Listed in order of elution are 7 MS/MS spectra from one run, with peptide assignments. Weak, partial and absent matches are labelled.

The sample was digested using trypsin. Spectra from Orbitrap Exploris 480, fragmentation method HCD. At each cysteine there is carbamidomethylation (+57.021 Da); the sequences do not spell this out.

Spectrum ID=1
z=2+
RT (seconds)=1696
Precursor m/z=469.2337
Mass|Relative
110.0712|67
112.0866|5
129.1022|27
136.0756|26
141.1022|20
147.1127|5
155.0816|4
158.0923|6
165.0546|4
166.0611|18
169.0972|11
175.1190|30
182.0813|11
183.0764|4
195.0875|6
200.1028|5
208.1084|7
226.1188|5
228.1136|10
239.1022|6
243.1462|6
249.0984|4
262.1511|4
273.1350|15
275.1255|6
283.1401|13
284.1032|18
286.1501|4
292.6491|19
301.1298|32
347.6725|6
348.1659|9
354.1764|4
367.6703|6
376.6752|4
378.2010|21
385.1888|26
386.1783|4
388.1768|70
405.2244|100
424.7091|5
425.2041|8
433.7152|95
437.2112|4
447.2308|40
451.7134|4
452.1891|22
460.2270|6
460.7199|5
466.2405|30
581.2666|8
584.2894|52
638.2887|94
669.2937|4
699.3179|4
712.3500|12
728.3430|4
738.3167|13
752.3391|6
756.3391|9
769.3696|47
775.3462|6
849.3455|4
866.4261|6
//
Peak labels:
175.1190  y1 +R
262.1511  y2 +S
447.2308  y4 +GQ
584.2894  y5 +H
292.6491  y5^2+
712.3500  y6 +Q
769.3696  y7 +G
385.1888  y7^2+
866.4261  y8 +P
433.7152  y8^2+
169.0972  b2 +AP
226.1188  b3 +G
354.1764  b4 +Q
158.0923  y1-NH3
347.6725  y6-H2O^2+
348.1659  y6-NH3^2+
752.3391  y7-NH3
376.6752  y7-NH3^2+
424.7091  y8-H2O^2+
425.2041  y8-NH3^2+
208.1084  b3-H2O
141.1022  a2
460.2270  parent-H2O^2+
460.7199  parent-NH3^2+
155.0816  int(PG)
195.0875  int(HG)
283.1401  int(PGQ)
110.0712  immonium H
112.0866  immonium R-NH3
Rank 1: APGQHGQSR
Estimated confidence: almost certain, 99%
Formula: C37H60N16O13
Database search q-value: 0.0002
Specificity: one end was not made by the enzyme

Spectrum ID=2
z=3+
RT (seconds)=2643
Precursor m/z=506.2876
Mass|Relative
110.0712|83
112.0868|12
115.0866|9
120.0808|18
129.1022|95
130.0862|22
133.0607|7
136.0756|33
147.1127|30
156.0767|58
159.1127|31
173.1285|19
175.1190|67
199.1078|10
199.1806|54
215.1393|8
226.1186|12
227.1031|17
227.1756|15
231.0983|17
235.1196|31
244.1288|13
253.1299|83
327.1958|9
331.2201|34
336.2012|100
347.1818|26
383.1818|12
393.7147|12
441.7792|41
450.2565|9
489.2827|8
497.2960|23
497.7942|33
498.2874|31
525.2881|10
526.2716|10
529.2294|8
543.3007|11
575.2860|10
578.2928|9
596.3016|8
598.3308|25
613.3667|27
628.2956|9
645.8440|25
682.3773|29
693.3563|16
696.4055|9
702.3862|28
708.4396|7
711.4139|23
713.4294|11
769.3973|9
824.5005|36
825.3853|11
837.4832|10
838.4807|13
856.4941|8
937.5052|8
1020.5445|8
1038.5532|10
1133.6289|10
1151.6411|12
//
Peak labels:
156.0767  y1 +H
253.1299  y2 +P
596.3016  y5 +ELT
693.3563  y6 +P
347.1818  y6^2+
645.8440  y11^2+
702.3862  y12^2+ +L
227.1756  b2 +IL
696.4055  b6
824.5005  b7 +K
235.1196  y2-H2O
578.2928  y5-H2O
199.1806  a2
110.0712  immonium H
112.0868  immonium R-NH3
Rank 1: ILSRPEKPELTPH
Estimated confidence: almost certain, 98%
Formula: C68H113N19O20
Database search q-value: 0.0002
Specificity: one end was not made by the enzyme

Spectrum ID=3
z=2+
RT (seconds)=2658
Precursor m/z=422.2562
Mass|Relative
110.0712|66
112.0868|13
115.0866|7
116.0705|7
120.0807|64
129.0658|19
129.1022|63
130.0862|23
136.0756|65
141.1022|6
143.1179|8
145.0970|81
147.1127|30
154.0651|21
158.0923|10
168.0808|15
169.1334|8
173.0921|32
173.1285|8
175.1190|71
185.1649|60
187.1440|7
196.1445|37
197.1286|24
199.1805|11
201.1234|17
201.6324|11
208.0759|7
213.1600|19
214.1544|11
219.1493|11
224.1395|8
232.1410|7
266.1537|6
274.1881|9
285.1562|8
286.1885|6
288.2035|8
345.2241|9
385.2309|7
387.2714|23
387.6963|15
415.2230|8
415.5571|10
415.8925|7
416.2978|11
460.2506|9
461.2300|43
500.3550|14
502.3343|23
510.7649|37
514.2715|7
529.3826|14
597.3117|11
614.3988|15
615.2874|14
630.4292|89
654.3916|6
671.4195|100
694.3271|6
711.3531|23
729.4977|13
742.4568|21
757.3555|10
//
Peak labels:
175.1190  y1 +R
274.1881  y2 +V
387.2714  y3 +I
500.3550  y4 +I
614.3988  y5 +N
671.4195  y6 +G
742.4568  y7 +A
173.0921  b2 +TA
158.0923  y1-NH3
654.3916  y6-NH3
145.0970  a2
285.1562  int(GNI)
112.0868  immonium R-NH3
Rank 1: TAGNIIVR
Estimated confidence: almost certain, 99%
Formula: C36H66N12O11
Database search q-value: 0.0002
Specificity: one end was not made by the enzyme

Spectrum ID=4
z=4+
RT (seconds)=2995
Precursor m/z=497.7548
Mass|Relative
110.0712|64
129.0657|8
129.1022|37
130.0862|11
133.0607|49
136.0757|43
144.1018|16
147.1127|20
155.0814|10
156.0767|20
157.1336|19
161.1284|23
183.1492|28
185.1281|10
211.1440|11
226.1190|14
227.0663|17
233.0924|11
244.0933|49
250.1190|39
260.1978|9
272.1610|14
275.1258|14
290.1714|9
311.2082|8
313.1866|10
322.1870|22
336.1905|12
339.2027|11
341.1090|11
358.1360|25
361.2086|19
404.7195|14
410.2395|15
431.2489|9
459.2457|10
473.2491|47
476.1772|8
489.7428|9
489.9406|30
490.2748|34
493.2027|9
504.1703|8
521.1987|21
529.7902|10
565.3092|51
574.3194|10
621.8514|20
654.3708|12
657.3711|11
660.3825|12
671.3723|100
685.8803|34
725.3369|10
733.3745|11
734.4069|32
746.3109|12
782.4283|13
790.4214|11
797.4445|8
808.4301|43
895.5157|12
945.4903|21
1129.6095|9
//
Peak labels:
147.1127  y1 +K
290.1714  y2 +E[+14.0157]
361.2086  y3 +A
574.3194  y5 +NV
671.3723  y6 +P
336.1905  y6^2+
808.4301  y7 +H
404.7195  y7^2+
945.4903  y8 +H
473.2491  y8^2+
529.7902  y9^2+ +I
1129.6095  y10 +A
565.3092  y10^2+
621.8514  y11^2+ +I
657.3711  y12^2+ +A
685.8803  y13^2+ +G
734.4069  y14^2+ +P
489.9406  y14^3+
244.0933  b2 +DQ
358.1360  b3 +N
521.1987  b4 +Y
746.3109  b7 +PGA
129.1022  y1-H2O
130.0862  y1-NH3
272.1610  y2-H2O
790.4214  y7-H2O
227.0663  b2-NH3
341.1090  b3-NH3
504.1703  b4-NH3
493.2027  a4
129.0657  int(GA)
155.0814  int(PG)
157.1336  int(AI-CO)
185.1281  int(AI)
226.1190  int(PGA)
275.1258  int(HH)
313.1866  int(GAIA)
322.1870  int(AIH)
339.2027  int(PGAI)
410.2395  int(PGAIA)
459.2457  int(AIHH)
110.0712  immonium H
136.0757  immonium Y
490.2748  y14^3+ iso1
Rank 1: DQNYPGAIAIHHPNVAE[+14.0157]K
Estimated confidence: highly likely, 90%
Formula: C88H134N26O27
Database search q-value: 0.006

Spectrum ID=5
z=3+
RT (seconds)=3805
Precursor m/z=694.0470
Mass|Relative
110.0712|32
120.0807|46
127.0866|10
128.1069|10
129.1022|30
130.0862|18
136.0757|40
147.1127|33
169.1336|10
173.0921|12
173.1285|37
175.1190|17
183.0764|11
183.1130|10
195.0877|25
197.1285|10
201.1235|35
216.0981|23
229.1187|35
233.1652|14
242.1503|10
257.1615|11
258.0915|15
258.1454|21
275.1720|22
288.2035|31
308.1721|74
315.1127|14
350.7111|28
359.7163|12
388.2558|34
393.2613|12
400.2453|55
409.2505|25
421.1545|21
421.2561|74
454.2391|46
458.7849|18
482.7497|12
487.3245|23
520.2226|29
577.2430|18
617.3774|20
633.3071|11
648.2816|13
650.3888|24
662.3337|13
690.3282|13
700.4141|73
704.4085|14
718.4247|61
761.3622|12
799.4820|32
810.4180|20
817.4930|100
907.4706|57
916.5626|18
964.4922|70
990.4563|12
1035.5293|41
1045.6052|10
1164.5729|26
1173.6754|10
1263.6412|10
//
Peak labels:
147.1127  y1 +K
275.1720  y2 +Q
388.2558  y3 +I
487.3245  y4 +V
650.3888  y5 +Y
810.4180  y6 +C
907.4706  y7 +P
454.2391  y7^2+
964.4922  y8 +G
482.7497  y8^2+
1035.5293  y9 +A
1164.5729  y10 +E
1263.6412  y11 +V
195.0877  b2 +GH
308.1721  b3 +L
421.2561  b4 +I
617.3774  b6 +PV
718.4247  b7 +T
359.7163  b7^2+
817.4930  b8 +V
409.2505  b8^2+
916.5626  b9 +V
458.7849  b9^2+
1045.6052  b10 +E
129.1022  y1-H2O
130.0862  y1-NH3
257.1615  y2-H2O
258.1454  y2-NH3
700.4141  b7-H2O
350.7111  b7-H2O^2+
799.4820  b8-H2O
400.2453  b8-H2O^2+
393.2613  a4
169.1336  int(PV-CO)
173.1285  int(VT-CO)
183.1130  int(VT-H2O)
197.1285  int(PV)
201.1235  int(VT)
229.1187  int(VE)
242.1503  int(IQ)
258.0915  int(PC)
315.1127  int(GPC)
421.1545  int(PCY)
520.2226  int(PCYV)
633.3071  int(PCYVI)
761.3622  int(PCYVIQ)
110.0712  immonium H
136.0757  immonium Y
Rank 1: GHLIPVTVVEAGPCYVIQK
Estimated confidence: almost certain, 99%
Formula: C95H154N24O26S
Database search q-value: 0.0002
Specificity: one end was not made by the enzyme

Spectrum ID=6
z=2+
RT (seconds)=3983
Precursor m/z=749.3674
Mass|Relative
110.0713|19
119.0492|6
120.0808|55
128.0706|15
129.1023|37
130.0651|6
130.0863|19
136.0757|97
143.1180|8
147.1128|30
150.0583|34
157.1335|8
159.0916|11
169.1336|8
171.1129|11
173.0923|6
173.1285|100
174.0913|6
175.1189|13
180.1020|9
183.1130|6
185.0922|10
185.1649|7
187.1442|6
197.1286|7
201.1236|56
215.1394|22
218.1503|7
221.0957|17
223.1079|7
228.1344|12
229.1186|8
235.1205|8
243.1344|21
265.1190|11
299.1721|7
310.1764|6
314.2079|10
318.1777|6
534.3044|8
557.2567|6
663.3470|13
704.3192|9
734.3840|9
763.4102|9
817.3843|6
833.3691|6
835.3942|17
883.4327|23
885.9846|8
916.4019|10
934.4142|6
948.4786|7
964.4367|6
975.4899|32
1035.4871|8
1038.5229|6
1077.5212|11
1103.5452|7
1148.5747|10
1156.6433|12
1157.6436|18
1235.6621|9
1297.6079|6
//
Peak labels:
150.0583  y1 +M
221.0957  y2 +A
883.4327  y8
1297.6079  y12
201.1236  b2 +SI
314.2079  b3 +L
183.1130  b2-H2O
173.1285  a2
534.3044  int(PHSVL)
663.3470  int(PHSVLE)
110.0713  immonium H
Rank 1: SILEGDPHSVLEAM
Estimated confidence: more likely than not, 70%

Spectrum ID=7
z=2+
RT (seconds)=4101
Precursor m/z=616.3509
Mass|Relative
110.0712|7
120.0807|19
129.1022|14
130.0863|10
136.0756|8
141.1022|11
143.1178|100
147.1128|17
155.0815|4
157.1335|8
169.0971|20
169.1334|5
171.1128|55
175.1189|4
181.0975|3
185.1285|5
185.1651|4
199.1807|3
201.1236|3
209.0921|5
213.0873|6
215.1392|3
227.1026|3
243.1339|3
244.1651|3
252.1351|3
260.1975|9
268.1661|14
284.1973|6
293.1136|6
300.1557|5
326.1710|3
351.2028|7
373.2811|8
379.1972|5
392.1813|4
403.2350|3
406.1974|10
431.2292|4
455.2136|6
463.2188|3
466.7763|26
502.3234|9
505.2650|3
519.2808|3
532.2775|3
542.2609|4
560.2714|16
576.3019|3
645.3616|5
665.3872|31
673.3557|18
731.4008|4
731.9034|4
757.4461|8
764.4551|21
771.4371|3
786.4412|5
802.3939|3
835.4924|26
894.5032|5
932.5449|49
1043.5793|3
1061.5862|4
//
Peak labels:
147.1128  y1 +K
260.1975  y2 +L
373.2811  y3 +L
502.3234  y4 +E
665.3872  y5 +Y
764.4551  y6 +V
835.4924  y7 +A
932.5449  y8 +P
466.7763  y8^2+
1061.5862  y9 +E
171.1128  b2 +GL
300.1557  b3 +E
129.1022  y1-H2O
130.0863  y1-NH3
1043.5793  y9-H2O
379.1972  b4-H2O
143.1178  a2
141.1022  int(PA-CO)
169.0971  int(PA)
209.0921  int(EP-H2O)
215.1392  int(LE-CO)
227.1026  int(EP)
243.1339  int(LE)
268.1661  int(PAV)
293.1136  int(YE)
392.1813  int(VYE)
406.1974  int(YEL)
431.2292  int(PAVY)
463.2188  int(AVYE)
505.2650  int(VYEL)
519.2808  int(YELL)
560.2714  int(PAVYE)
673.3557  int(PAVYEL)
136.0756  immonium Y
Rank 1: GLEPAVYELLK
Estimated confidence: almost certain, 99%
Formula: C58H94N12O17
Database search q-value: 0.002
Specificity: one end was not made by the enzyme